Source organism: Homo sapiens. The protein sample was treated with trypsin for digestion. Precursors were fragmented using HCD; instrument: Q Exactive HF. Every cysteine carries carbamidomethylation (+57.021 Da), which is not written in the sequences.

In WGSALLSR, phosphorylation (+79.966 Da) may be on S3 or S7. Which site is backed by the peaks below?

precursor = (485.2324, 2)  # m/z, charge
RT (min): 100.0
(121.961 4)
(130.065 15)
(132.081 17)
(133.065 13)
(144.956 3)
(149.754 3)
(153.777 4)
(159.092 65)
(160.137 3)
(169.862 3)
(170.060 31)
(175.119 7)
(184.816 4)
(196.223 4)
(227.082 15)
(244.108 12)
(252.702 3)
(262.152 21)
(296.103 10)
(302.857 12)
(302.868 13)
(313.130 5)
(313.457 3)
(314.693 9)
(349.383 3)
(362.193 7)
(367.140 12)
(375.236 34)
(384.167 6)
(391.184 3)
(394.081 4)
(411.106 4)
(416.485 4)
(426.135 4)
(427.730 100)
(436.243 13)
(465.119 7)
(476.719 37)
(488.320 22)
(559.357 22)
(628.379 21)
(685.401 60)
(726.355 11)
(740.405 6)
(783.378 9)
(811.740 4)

The modification lies on S3, hence WGS[+79.9663]ALLSR. With the modification on S3 there is a fit to y(3) at 375.236, y(4) at 488.320 and y(5) at 559.357; with it on S7 there is not.

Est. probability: 0.99
Explained peaks: y(1) 175.119, y(2) 262.152, y(3) 375.236, y(4) 488.320, y(5) 559.357, y(6) 726.355, y(7) 783.378, b(2) 244.108, b(3) 411.106, y(6)-H3PO4 628.379, y(6)-H3PO4^2 314.693, y(7)-H3PO4 685.401, b(3)-H3PO4 313.130, b(4)-H3PO4 384.167, parent-H3PO4^2 436.243, parent-NH3^2 476.719, immonium W 159.092